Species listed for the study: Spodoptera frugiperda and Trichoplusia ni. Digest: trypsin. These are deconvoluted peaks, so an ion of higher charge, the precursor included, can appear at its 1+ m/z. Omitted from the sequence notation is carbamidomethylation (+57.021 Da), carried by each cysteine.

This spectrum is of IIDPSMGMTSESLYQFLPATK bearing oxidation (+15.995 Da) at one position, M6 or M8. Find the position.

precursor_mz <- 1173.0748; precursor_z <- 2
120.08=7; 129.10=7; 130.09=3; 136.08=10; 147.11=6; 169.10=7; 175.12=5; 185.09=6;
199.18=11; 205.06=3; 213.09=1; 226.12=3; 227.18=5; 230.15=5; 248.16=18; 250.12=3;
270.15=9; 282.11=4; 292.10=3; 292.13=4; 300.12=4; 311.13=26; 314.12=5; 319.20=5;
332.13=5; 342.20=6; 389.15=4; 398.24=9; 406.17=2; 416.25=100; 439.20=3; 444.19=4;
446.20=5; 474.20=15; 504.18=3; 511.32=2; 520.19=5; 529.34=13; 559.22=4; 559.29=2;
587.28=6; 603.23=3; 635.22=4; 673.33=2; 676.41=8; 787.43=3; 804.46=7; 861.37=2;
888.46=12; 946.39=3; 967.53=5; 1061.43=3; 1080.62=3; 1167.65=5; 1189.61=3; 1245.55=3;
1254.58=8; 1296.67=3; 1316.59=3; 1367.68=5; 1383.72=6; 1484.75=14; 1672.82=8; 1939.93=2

The observation of b6 at 673.33 and y15 at 1672.82 is consistent with M6 and inconsistent with M8. M6 carries the modification: IIDPSM[+15.9949]GMTSESLYQFLPATK.

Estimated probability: 99%
Ions assigned:
147.11,y1
248.16,y2
319.20,y3
416.25,y4
529.34,y5
676.41,y6
804.46,y7
967.53,y8
1080.62,y9
1167.65,y10
1296.67,y11
1383.72,y12
1484.75,y13
1672.82,y15
227.18,b2
342.20,b3
673.33,b6
861.37,b8
129.10,y1-H2O
130.09,y1-NH3
230.15,y2-H2O
398.24,y4-H2O
511.32,y5-H2O
787.43,y7-NH3
199.18,a2
169.10,internal PA
185.09,internal PS
205.06,internal M[+15.9949]G
213.09,internal DP
270.15,internal PAT
282.11,internal DPS-H2O
292.10,internal SM[+15.9949]G
292.13,internal YQ
300.12,internal DPS
314.12,internal PSM[+15.9949]-H2O
332.13,internal PSM[+15.9949]
389.15,internal PSM[+15.9949]G
439.20,internal YQF
520.19,internal PSM[+15.9949]GM
120.08,F immonium
136.08,Y immonium